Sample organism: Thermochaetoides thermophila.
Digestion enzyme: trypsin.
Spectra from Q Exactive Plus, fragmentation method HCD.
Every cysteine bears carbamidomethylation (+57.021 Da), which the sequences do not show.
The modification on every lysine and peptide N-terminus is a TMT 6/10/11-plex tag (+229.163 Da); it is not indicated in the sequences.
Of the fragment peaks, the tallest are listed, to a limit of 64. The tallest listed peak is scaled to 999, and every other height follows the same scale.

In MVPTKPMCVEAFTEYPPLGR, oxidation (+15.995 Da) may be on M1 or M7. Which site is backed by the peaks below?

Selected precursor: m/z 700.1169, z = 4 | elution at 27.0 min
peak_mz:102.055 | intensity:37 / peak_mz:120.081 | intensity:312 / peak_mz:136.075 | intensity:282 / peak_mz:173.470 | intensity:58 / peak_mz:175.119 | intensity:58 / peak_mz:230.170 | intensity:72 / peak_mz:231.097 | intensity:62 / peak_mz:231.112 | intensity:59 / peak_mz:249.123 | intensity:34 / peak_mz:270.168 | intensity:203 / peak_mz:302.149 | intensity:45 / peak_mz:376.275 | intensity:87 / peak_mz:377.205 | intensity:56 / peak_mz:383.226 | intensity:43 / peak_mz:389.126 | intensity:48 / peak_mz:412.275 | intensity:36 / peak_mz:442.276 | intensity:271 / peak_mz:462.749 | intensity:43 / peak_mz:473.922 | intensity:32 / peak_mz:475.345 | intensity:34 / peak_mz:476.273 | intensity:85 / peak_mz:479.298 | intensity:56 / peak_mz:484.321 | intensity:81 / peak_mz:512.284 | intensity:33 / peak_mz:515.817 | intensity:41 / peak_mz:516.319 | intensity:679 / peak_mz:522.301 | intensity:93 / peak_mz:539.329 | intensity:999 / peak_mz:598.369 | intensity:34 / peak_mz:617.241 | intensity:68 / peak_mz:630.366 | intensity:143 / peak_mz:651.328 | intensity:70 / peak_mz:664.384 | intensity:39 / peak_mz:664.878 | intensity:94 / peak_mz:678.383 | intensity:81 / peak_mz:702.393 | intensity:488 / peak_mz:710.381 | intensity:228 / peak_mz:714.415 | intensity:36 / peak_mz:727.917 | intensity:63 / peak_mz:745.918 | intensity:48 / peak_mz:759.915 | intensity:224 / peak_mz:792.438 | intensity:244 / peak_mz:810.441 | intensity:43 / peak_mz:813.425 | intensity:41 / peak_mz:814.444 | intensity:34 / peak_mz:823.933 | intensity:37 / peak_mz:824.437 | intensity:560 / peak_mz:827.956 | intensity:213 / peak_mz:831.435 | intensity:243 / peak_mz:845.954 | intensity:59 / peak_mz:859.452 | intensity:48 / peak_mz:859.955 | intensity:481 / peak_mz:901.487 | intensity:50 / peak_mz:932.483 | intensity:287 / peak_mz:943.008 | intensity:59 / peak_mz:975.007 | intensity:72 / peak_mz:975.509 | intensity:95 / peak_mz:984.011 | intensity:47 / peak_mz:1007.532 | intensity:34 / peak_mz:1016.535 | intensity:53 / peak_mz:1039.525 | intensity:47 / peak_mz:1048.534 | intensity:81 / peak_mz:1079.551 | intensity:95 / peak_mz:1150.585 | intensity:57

The site turns out to be M1: M[Oxidation]VPTKPMCVEAFTEYPPLGR. b1 at 377.205, b2 at 476.273 and b5++ at 516.319 can be matched with the modification on M1, but not with it on M7.

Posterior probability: 99%
Annotation: 102.06 = imm. E, 120.08 = imm. F, 136.08 = imm. Y, 175.12 = y1, 230.17 = cleaved tag, 231.10 = int TE, 231.11 = int FT-H2O, 249.12 = int FT, 270.17 = y5++, 377.21 = b1, 412.28 = b2-CH4SO, 442.28 = y4, 476.27 = b2, 516.32 = b5++, 522.30 = y5-NH3, 539.33 = y5, 617.24 = int PMCVE, 630.37 = b7++, 702.39 = y6, 710.38 = b8++, 759.92 = b9++, 813.43 = y7-H2O, 824.44 = b10++, 831.44 = y7, 859.96 = b11++, 932.48 = y8, 975.01 = b13-H2O++, 975.51 = b13-H2O++ 13C, 984.01 = b13++, 1039.53 = b14-H2O++, 1048.53 = b14++, 1079.55 = y9, 1150.59 = y10